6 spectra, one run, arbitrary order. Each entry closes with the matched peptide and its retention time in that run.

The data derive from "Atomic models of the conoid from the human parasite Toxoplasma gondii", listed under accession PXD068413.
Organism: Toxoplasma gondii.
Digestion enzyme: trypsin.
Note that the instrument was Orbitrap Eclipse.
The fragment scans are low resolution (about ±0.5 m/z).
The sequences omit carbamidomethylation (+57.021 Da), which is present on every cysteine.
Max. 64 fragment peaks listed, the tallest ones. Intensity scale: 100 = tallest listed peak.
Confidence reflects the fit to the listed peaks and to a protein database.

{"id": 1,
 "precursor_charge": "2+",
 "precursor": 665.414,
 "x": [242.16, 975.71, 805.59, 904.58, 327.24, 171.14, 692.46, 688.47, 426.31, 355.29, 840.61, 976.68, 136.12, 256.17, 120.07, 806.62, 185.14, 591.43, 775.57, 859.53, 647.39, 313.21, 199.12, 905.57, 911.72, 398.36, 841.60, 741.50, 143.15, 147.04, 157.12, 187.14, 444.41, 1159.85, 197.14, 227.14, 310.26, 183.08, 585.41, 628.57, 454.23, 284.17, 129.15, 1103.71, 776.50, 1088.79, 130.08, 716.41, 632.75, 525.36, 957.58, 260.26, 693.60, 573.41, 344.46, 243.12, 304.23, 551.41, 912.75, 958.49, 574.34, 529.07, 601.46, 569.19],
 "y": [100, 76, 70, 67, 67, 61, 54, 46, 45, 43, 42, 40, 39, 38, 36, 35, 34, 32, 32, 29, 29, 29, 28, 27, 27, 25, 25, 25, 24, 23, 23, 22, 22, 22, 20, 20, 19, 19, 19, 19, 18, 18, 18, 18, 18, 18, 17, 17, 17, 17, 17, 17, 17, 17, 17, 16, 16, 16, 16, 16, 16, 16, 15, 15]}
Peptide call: VAALAVLTM[+15.9949]ALLK
Estimated confidence: 99%
Alternative assignments: nothing close
Ions assigned: 129.15 = y1-H2O, 143.15 = a2, 147.04 = y1, 171.14 = b2, 242.16 = b3, 260.26 = y2, 327.24 = a4, 355.29 = b4, 398.36 = a5, 426.31 = b5, 444.41 = y4, 525.36 = b6, 573.41 = y5-H2O, 591.43 = y5, 692.46 = y6, 693.60 = y6 13C, 805.59 = y7, 806.62 = y7 13C, 904.58 = y8, 905.57 = y8 13C, 957.58 = b10, 975.71 = y9, 976.68 = y9 13C, 1088.79 = y10, 1159.85 = y11
Elution time: 101.0 minutes

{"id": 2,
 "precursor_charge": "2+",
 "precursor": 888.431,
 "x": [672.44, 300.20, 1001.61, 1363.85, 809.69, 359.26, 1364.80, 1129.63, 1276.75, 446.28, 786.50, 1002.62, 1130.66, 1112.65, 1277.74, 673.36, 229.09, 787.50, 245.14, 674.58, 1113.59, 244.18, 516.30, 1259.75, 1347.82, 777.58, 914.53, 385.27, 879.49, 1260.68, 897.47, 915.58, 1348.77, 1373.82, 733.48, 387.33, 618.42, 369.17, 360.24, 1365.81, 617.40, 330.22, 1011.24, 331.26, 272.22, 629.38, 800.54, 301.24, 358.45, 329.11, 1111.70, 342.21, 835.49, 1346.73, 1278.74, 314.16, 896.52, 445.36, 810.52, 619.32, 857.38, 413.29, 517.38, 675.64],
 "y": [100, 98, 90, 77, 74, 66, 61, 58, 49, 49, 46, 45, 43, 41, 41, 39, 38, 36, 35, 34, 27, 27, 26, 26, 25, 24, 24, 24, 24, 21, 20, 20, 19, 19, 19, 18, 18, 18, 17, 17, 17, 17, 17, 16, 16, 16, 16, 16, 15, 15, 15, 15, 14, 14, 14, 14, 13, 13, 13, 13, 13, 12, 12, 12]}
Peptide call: LDALSFQSQNPESPSR
Estimated confidence: 99%
Alternative assignments: nothing close
Ions assigned: 229.09 = b2, 244.18 = y2-H2O, 272.22 = a3, 300.20 = b3, 342.21 = y3-NH3, 359.26 = y3, 360.24 = y3 13C, 385.27 = a4, 413.29 = b4, 446.28 = y4, 629.38 = b6-H2O, 672.44 = y6, 673.36 = y6 13C, 786.50 = y7, 879.49 = precursor-H2O^2, 896.52 = y8-H2O, 897.47 = y8-NH3, 914.53 = y8, 1001.61 = y9, 1002.62 = y9 13C, 1129.63 = y10, 1130.66 = y10 13C, 1276.75 = y11, 1277.74 = y11 13C, 1346.73 = y12-NH3, 1363.85 = y12, 1364.80 = y12 13C
Elution time: 55.4 minutes

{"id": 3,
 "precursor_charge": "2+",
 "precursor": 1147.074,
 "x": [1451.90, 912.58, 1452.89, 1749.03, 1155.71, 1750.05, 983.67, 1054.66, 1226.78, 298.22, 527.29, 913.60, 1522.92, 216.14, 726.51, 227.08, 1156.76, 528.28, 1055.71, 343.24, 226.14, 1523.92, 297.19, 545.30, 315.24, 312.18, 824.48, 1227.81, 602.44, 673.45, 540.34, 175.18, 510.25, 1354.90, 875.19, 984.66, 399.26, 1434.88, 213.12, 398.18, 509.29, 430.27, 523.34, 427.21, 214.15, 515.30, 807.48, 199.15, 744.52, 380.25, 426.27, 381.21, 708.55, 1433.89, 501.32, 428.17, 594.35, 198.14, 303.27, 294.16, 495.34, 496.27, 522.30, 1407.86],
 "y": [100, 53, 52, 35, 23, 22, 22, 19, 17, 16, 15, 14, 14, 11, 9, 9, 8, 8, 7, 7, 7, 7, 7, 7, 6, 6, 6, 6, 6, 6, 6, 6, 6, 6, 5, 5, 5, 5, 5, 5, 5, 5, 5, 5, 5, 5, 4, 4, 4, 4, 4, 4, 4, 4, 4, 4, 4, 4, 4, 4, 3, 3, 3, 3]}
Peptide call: ETVNTPEAPQATAAPAAATASPAR
Estimated confidence: 99%
Alternative assignments: nothing close
Ions assigned: 175.18 = y1, 213.12 = b2-H2O, 312.18 = b3-H2O, 343.24 = y3, 426.27 = b4-H2O, 427.21 = b4-NH3, 430.27 = y4, 501.32 = y5, 527.29 = b5-H2O, 545.30 = b5, 602.44 = y6, 673.45 = y7, 726.51 = y8-H2O or y16^2, 744.52 = y8, 824.48 = b8-H2O, 875.19 = y19^2, 912.58 = y10, 913.60 = y10 13C, 983.67 = y11, 984.66 = y11 13C, 1054.66 = y12, 1055.71 = y12 13C, 1155.71 = y13, 1156.76 = y13 13C, 1226.78 = y14, 1227.81 = y14 13C, 1354.90 = y15, 1433.89 = y16-H2O, 1434.88 = y16-NH3, 1451.90 = y16, 1452.89 = y16 13C, 1522.92 = y17, 1523.92 = y17 13C, 1749.03 = y19, 1750.05 = y19 13C
Elution time: 43.8 minutes

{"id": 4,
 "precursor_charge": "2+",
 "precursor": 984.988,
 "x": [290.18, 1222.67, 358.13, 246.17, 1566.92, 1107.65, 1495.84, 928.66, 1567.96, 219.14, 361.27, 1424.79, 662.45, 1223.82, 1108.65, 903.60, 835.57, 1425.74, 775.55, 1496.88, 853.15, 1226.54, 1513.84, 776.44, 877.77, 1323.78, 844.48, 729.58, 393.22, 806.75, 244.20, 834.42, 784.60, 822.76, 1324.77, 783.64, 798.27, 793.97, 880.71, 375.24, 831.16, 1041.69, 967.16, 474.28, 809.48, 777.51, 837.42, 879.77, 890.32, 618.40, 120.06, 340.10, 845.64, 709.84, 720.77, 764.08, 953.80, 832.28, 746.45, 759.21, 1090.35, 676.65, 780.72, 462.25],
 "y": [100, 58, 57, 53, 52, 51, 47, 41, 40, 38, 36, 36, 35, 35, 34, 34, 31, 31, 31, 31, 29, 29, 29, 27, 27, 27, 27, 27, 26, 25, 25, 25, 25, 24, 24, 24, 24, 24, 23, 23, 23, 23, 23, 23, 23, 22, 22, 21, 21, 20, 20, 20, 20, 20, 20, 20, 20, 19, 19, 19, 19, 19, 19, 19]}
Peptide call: FAAIAATTDGFQLAETDAR
Estimated confidence: 99%
Alternative assignments: nothing close
Ions assigned: 219.14 = b2, 246.17 = y2, 290.18 = b3, 361.27 = y3, 462.25 = y4, 474.28 = b5, 618.40 = a7, 662.45 = y6, 729.58 = b8-H2O, 775.55 = y7, 844.48 = b9-H2O, 903.60 = y8, 1107.65 = y10, 1108.65 = y10 13C, 1222.67 = y11, 1223.82 = y11 13C, 1323.78 = y12, 1324.77 = y12 13C, 1424.79 = y13, 1425.74 = y13 13C, 1495.84 = y14, 1496.88 = y14 13C, 1566.92 = y15, 1567.96 = y15 13C
Elution time: 78.3 minutes

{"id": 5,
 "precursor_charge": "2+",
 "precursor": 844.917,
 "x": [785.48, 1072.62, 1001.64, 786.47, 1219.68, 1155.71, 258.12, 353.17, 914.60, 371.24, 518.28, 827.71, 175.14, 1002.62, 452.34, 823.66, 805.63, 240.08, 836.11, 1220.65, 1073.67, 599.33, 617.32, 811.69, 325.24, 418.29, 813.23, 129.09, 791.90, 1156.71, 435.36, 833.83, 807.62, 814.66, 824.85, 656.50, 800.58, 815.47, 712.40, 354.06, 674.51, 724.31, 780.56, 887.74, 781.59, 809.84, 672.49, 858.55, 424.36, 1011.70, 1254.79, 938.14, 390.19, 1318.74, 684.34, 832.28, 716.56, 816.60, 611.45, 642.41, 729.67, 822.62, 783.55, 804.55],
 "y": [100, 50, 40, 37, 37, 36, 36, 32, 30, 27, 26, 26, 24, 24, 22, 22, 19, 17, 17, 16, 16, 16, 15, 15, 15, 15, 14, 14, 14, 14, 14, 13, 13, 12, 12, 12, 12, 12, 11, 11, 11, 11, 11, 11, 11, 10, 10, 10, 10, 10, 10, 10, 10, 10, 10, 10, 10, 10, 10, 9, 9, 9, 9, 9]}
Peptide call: EQLVM[+15.9949]ASEPAVGAGASR
Estimated confidence: 99%
Alternative assignments: nothing close
Ions assigned: 175.14 = y1, 240.08 = b2-H2O, 258.12 = b2, 353.17 = b3-H2O, 354.06 = b3-H2O 13C, 371.24 = b3, 390.19 = y4, 452.34 = b4-H2O, 518.28 = y6, 599.33 = b5-H2O or y7-H2O, 617.32 = b5 or y7, 716.56 = y15^2, 780.56 = y16^2, 785.48 = y9, 786.47 = y9 13C, 836.11 = precursor-H2O^2, 914.60 = y10, 1001.64 = y11, 1002.62 = y11 13C, 1072.62 = y12, 1073.67 = y12 13C, 1219.68 = y13, 1220.65 = y13 13C, 1318.74 = y14
Elution time: 39.4 minutes

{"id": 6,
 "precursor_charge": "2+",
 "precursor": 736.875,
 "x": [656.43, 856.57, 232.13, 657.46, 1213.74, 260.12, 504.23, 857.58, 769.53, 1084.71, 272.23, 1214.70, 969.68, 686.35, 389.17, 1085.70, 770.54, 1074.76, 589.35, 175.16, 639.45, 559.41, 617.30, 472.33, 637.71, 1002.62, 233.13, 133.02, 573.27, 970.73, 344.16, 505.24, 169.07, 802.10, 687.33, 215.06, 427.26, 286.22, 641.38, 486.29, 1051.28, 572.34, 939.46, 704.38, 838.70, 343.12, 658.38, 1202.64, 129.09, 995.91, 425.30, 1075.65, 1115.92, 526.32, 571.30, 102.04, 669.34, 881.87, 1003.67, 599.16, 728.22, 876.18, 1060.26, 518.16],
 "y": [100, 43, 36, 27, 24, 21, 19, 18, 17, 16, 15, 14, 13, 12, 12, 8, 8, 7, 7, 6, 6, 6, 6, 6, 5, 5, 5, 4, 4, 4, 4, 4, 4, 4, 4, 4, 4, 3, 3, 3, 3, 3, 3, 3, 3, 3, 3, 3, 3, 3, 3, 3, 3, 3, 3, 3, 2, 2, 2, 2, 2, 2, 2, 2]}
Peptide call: CVEDLSIPSPLSR
Estimated confidence: 99%
Alternative assignments: nothing close
Ions assigned: 133.02 = a1, 175.16 = y1, 232.13 = a2, 260.12 = b2, 389.17 = b3, 472.33 = y4, 486.29 = b4-H2O, 504.23 = b4, 505.24 = b4 13C, 559.41 = y5, 589.35 = a5, 617.30 = b5, 639.45 = y6-NH3, 656.43 = y6, 657.46 = y6 13C, 686.35 = b6-H2O, 687.33 = b6-H2O 13C, 704.38 = b6, 769.53 = y7, 770.54 = y7 13C, 856.57 = y8, 857.58 = y8 13C, 969.68 = y9, 970.73 = y9 13C, 1084.71 = y10, 1085.70 = y10 13C, 1213.74 = y11, 1214.70 = y11 13C
Elution time: 71.3 minutes